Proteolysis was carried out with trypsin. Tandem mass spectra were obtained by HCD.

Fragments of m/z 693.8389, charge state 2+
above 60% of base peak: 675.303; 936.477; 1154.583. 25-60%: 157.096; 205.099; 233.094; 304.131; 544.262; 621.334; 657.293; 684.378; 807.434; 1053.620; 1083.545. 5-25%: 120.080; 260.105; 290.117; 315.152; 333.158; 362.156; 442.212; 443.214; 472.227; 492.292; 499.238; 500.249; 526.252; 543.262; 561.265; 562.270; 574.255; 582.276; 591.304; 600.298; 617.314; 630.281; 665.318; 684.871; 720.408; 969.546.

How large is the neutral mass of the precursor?
First m/z − 1.00728, then × 2: 1385.663 Da.

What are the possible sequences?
{"TMAFESVEGFLR": "99%"}

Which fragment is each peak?
120.080 immonium F | 205.099 a2 | 233.094 b2 | 304.131 b3 | 492.292 y4 | 621.334 y5 | 720.408 y6 | 807.434 y7 | 936.477 y8 | 1083.545 y9 | 1154.583 y10

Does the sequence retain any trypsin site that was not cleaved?
No missed cleavages.